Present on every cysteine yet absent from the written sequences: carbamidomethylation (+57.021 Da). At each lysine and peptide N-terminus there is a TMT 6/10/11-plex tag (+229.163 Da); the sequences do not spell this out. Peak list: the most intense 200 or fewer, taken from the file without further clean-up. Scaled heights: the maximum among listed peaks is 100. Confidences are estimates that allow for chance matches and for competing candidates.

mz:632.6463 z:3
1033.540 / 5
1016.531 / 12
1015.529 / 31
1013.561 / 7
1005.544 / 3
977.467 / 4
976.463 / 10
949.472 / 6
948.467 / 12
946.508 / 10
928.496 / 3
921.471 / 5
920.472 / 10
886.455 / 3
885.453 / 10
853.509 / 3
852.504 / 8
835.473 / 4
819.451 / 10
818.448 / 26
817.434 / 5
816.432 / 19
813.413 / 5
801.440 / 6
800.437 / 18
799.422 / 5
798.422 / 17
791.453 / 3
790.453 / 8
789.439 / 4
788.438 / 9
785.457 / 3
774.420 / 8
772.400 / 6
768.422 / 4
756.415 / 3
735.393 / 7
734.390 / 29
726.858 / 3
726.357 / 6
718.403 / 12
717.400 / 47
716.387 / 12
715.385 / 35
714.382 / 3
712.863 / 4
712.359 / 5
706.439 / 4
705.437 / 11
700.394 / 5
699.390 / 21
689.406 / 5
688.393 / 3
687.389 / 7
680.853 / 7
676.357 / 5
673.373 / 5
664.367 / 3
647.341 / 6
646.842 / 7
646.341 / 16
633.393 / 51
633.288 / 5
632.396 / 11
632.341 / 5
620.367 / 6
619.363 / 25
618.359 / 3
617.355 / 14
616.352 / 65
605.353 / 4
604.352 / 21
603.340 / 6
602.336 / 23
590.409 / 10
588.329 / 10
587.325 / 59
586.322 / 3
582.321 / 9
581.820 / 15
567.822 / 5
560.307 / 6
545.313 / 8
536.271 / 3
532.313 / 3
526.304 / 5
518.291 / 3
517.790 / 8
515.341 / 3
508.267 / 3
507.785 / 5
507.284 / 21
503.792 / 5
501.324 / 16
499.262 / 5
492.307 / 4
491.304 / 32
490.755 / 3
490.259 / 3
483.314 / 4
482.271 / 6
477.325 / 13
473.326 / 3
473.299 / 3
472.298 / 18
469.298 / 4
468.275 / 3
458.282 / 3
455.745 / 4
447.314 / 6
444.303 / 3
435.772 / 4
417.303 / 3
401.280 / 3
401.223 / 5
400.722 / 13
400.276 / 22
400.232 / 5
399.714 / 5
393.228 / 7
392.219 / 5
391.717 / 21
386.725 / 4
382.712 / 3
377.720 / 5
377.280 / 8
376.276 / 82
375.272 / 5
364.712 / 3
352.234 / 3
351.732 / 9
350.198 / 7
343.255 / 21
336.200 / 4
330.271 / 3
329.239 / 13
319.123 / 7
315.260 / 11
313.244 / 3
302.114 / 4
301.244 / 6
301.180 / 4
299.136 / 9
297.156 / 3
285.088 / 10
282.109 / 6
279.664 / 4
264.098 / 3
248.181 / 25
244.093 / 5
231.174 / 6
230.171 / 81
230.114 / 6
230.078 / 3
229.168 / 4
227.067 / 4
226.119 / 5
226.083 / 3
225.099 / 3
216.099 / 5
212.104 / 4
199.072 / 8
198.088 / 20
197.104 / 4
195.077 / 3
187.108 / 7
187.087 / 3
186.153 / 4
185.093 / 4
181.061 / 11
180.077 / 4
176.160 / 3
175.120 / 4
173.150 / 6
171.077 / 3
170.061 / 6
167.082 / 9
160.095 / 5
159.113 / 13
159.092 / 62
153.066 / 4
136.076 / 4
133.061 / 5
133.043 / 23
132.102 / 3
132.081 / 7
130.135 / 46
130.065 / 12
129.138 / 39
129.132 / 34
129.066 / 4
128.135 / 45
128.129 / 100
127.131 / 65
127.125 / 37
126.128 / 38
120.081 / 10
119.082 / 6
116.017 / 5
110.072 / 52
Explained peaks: 376.276 y1 +K, 491.304 y2 +D, 619.363 y3 +Q, 734.390 y4 +D, 920.472 y5 +W, 343.255 b1 +I, 472.298 b2 +E, 587.325 b3 +N[Deamidated], 715.385 b4 +Q, 816.432 b5 +T, 976.463 b6 +C, 473.299 y2-H2O, 602.336 y3-NH3, 301.180 y3-H2O²⁺, 716.387 y4-H2O, 798.422 b5-H2O, 315.260 a1, 444.303 a2, 687.389 a4, 788.438 a5, 948.467 p²⁺, 133.043 Imm-C(cam), 159.092 Imm-W, 230.171 tag ion, 126.128 reporter, 127.125 reporter, 127.131 reporter, 128.129 reporter, 128.135 reporter, 129.132 reporter, 129.138 reporter, 130.135 reporter, 160.095 Imm-W 13C, 231.174 tag ion 13C, 377.280 y1 13C, 492.307 y2 13C, 588.329 b3 13C, 603.340 y3-NH3 13C, 620.367 y3 13C, 688.393 a4 13C, 735.393 y4 13C, 789.439 a5 13C, 799.422 b5-H2O 13C, 817.434 b5 13C, 921.471 y5 13C, 977.467 b6 13C
Proposed peptide: IEN[Deamidated]QTCWDQDK
Confidence: 0.98
Calculated mass: 1894.9137 Da
Backbone bonds with an ion: 10 of 10
Species: Mus musculus
Measured neutral mass: 1894.917 Da

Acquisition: In terms of species, the sample is from Mus musculus. Sample details: strain: C57BL/6J; material: pancreatic islets.